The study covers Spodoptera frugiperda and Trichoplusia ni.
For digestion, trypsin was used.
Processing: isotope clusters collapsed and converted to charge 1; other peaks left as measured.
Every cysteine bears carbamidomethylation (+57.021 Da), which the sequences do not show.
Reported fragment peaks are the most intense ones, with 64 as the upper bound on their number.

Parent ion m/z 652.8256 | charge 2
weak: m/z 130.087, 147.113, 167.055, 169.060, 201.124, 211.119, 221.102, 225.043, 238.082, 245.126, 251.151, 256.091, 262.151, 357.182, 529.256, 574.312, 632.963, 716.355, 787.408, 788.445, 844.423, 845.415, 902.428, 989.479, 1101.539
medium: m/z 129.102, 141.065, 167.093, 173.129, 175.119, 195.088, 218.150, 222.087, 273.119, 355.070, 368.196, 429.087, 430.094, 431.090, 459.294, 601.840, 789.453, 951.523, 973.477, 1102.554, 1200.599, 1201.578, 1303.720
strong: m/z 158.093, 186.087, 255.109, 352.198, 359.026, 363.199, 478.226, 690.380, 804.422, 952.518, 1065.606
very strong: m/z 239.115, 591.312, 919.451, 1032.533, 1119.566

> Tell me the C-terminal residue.
Arginine, symbol R.

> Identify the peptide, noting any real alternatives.
NASLDNVLDTSR (confidence 99%)

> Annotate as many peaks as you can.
{"a2": 158.093, "b2-NH3": 169.060, "int. SL-CO": 173.129, "y1": 175.119, "b2": 186.087, "int. SL": 201.124, "a3": 245.126, "b3-H2O": 255.109, "b3-NH3": 256.091, "y2": 262.151, "b3": 273.119, "y3": 363.199, "b4-H2O": 368.196, "y4": 478.226, "y5": 591.312, "y6": 690.380, "y7": 804.422, "y8-NH3": 902.428, "y8": 919.451, "y9": 1032.533, "y10": 1119.566}

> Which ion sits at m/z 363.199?
The m/z 363.199 peak is y3, meaning the last 3 residues (TSR), charge 1+.

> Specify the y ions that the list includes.
y1, y2, y3, y4, y5, y6, y7, y8, y9 and y10.

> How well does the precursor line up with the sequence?
The calculated value is m/z 652.8257, and the resulting error is -0.1 ppm.

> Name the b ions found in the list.
b2 and b3.